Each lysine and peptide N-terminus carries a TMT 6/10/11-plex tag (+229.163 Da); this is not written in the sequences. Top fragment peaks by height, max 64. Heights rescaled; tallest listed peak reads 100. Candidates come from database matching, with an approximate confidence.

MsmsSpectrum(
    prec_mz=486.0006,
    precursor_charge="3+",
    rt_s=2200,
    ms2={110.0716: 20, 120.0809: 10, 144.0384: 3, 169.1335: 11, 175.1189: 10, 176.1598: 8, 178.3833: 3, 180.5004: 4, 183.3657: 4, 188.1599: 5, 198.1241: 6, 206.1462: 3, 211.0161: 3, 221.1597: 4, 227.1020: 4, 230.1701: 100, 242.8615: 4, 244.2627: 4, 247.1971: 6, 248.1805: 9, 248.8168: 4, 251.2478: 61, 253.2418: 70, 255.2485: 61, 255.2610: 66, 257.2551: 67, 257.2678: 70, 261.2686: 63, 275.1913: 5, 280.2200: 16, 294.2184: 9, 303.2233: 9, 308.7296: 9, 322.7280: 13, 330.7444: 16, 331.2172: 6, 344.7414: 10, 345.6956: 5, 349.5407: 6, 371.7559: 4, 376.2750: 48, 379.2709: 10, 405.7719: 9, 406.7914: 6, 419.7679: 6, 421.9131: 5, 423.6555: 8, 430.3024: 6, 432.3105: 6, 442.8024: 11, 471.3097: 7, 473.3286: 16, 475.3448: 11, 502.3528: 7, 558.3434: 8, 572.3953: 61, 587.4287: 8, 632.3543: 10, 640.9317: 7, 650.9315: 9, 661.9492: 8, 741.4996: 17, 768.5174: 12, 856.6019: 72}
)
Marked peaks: y1 +K = 376.28, y2 +V = 475.34, y3 +P = 572.40, y5 +PV = 768.52, b1 +K = 587.43, b1++ = 294.22, b2++ +T = 344.74, b4++ +PV = 442.80, intact tag = 230.17
Sequence: KTPVPVK
Posterior probability: 90%
Alternatives: nothing close
Mods: only the fixed ones | Monoisotopic mass: 1454.9793 Da | Mass error: +0.4 ppm | Intensity explained: 23% | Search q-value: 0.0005 | Protein match: C2H2-type domain-containing protein (KIW84_031431, A0A9D4XVA7) | Residues: 246-252 | Residues whose order the peaks leave open: P3-V4

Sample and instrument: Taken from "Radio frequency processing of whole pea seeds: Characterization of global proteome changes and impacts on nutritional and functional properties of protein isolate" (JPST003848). This one is from Lathyrus oleraceus subsp. oleraceus. Sample details: material: seed protein isolate. Proteolysis: trypsin. MS used: Q Exactive.